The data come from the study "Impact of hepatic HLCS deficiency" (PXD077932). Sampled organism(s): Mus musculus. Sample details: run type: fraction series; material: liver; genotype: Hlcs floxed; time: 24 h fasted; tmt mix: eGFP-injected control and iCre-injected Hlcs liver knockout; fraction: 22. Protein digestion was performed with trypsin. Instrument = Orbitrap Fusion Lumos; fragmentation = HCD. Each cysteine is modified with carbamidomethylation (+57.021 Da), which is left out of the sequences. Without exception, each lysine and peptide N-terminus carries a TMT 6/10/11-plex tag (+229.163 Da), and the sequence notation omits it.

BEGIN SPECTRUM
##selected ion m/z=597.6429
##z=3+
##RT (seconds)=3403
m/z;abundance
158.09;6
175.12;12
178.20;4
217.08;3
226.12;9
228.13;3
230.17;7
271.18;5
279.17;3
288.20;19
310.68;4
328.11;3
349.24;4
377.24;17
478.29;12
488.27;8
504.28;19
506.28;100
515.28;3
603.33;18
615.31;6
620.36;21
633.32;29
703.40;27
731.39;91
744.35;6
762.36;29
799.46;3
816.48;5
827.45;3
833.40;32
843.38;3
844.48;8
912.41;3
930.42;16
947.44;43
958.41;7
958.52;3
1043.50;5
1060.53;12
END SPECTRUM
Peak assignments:
  158.09 y1-NH3
  175.12 y1
  217.08 internal ES
  226.12 internal PQ
  228.13 internal IN
  230.17 intact tag
  271.18 y2-NH3
  288.20 y2
  349.24 a1
  377.24 b1
  478.29 a2
  488.27 b2-H2O
  504.28 y4
  506.28 b2
  603.33 b3
  615.31 y5-H2O
  633.32 y5
  703.40 a4
  731.39 b4
  744.35 y6-H2O
  762.36 y6
  816.48 a5
  827.45 b5-NH3
  833.40 y7
  844.48 b5
  930.42 y8-NH3
  947.44 y8
  958.52 b6
  1043.50 y9-NH3
  1060.53 y9
Potential peptides: {"FEPQINAEESEIR": "99%"}
Modified residues: only the fixed ones
Mass error: +1.1 ppm
Explained intensity: 91%
Backbone bonds with an ion: 11 of 12
Organism: Mus musculus
Observed mass: 1789.907 Da
Residues the ladder does not order: S10-E11